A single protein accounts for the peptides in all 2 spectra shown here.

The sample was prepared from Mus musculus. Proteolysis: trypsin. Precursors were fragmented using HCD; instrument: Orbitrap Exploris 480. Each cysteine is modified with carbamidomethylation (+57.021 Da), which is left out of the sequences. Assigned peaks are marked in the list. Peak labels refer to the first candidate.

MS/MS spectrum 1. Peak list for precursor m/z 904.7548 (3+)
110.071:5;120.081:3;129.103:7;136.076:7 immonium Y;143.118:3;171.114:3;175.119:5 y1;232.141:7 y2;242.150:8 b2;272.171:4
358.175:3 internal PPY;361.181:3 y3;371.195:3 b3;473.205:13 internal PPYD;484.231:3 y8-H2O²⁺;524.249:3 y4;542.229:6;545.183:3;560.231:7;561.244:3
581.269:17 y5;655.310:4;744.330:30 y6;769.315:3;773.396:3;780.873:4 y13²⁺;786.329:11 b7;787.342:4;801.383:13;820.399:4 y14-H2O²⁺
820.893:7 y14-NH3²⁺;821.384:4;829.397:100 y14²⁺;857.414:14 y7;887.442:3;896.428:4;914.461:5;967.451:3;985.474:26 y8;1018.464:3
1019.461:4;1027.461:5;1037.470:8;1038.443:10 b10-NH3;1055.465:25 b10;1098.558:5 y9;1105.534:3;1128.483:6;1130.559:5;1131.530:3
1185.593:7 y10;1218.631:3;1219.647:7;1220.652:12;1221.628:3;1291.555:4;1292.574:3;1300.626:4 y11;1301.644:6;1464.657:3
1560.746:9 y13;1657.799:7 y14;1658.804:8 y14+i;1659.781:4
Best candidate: IQEADNDPTAPPYDSIQIYGYEGR (99%)

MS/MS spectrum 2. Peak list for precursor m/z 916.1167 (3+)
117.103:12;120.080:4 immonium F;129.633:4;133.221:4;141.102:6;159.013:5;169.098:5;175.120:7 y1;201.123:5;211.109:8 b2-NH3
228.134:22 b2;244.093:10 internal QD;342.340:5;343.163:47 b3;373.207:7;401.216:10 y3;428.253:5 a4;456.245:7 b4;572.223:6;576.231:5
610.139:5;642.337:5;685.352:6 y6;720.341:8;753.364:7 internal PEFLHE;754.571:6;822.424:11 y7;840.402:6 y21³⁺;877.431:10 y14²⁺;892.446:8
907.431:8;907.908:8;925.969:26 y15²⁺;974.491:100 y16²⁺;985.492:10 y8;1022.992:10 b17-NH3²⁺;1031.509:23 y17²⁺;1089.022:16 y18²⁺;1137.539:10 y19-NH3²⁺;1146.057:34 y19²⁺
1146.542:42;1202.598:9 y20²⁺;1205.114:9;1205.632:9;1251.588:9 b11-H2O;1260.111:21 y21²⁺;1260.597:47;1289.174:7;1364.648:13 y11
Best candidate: VQDINDNPPEFLHEIYHANVPER (99%)

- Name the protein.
  Cadherin-11 (Cdh11, P55288).

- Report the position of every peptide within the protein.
  VQDINDNPPEFLHEIYHANVPER (149-171), IQEADNDPTAPPYDSIQIYGYEGR (725-748).

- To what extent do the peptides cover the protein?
  47 of the 796 residues, or 6%.